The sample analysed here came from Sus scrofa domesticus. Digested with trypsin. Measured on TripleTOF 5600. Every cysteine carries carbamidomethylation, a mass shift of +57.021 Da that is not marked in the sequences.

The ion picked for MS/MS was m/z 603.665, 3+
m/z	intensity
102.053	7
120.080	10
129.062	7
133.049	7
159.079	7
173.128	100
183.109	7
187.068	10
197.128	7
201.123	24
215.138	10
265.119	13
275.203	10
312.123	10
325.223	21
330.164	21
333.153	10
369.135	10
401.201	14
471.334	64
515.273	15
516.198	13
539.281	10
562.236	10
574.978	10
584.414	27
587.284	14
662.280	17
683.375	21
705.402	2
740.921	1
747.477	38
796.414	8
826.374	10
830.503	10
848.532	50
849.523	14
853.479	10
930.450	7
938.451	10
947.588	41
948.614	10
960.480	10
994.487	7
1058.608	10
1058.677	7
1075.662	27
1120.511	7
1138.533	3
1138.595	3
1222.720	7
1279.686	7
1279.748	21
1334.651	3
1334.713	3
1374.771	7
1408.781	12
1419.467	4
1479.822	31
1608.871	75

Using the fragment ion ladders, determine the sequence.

Taking the precursor at m/z 603.665 with its charge of 3+, we get a neutral mass of 1807.973 Da.

y series read C-terminus first; origin at water plus a proton (19.018):
y2 275.203: +256.185 = possibly K + K
y4 471.334: +196.131 = a mass that would fit P + V
y5 584.414: +113.080 = L/I
y6 747.477: +163.063 = Y
y7 848.532: +101.055 = T
y8 947.588: +99.056 = V
y9 1075.662: +128.074 = Q
y10 1222.720: +147.058 = F
y11 1279.748: +57.028 = G
y12 1408.781: +129.033 = E
y13 1479.822: +71.041 = A
y14 1608.871: +129.049 = E
Remainder from the last y ion to MH+: 200.11 = a mass that would fit L/I + S, or T + V

b series from the N-terminal end, starting value H+ (1.007):
b2 201.123: +200.116 = a mass that would fit L/I + S, or T + V
b3 330.164: +129.041 = E
b4 401.201: +71.037 = A

Together the steps give [200.116 Da]EAEGFQVTYL[196.131 Da][256.185 Da], with each open stretch written as its mass. Any L could be I.

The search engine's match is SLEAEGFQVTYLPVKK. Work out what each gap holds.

SL weighs 200.116, for the gap of 200.116.
PV weighs 196.121, for the gap of 196.131.
KK weighs 256.190, for the gap of 256.185.
Whole peptide: calculated 1807.972 Da, measured 1807.973.

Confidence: near certain, 99%
Peak assignments: 173.128 a_2, 1608.871 y_14, 471.334 y_4, 848.532 y_7, 947.588 y_8, 747.477 y_6, 1479.822 y_13, 1075.662 y_9, 584.414 y_5, 201.123 b_2, 325.223 int. PVK, 330.164 b_3, 1279.748 y_11, 401.201 b_4, 265.119 int. TY, 1408.781 y_12, 120.080 imm(F), 275.203 y_2, 830.503 y_7-H2O, 1058.608 y_9-NH3, 796.414 y_14-NH3++, 1222.720 y_10, 197.128 int. PV